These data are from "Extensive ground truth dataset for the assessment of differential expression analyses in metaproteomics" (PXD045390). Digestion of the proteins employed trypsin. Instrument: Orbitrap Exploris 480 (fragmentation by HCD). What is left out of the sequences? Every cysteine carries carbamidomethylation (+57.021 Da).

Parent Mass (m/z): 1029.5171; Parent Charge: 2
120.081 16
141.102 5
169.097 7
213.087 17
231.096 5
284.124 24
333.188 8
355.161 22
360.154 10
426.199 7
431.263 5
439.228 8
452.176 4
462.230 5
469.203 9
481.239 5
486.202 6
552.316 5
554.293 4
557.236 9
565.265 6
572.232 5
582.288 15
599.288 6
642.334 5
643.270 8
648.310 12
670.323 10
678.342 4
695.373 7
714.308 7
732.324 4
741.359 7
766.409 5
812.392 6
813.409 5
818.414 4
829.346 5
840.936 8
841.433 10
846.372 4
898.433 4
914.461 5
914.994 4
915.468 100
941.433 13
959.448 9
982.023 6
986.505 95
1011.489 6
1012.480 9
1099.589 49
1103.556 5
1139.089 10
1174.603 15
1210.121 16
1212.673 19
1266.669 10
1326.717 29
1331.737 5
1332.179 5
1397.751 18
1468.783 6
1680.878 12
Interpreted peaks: immonium F 120.081 | b(2)-H2O 213.087 | b(2) 231.096 | PDA internal 284.124 | y(3) 333.188 | b(3)-H2O 360.154 | y(4) 462.230 | PDAAN internal 469.203 | b(5)-H2O 572.232 | PDAANL internal 582.288 | b(6)-H2O 643.270 | y(5) 648.310 | b(7)-H2O 714.308 | b(7) 732.324 | y(7) 818.414 | y(16)^2 840.936 | y(16)^2 M+1 841.433 | y(8)-NH3 898.433 | y(8) 915.468 | b(9)-H2O 941.433 | b(9) 959.448 | y(9) 986.505 | y(10) 1099.589 | y(11) 1212.673 | y(12) 1326.717 | y(13) 1397.751 | y(14) 1468.783 | y(16) 1680.878
Matches: {"ETFPDAANLIAPGIWEGTR": "99%"}
Mass error: -1.0 ppm; Matched intensity: 67%; Cleavages seen: 13 of 18; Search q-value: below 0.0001; Measured neutral mass: 2057.020 Da; Residues whose order the peaks leave open: E1-T2, P4-D5, G13-I14, G17-R19
Probable co-eluting peptide: APADAMLAAAQDGGLAFADAGRQDFILGNIK/3 at m/z 1030.19, with b(2) 169.097 | b(4) 355.161 | b(5) 426.199 | y(4) 431.263 | b(6) 557.236 | b(7) 670.323 | b(8) 741.359 | b(9) 812.392 | b(11) 1011.489 | y(12) 1331.737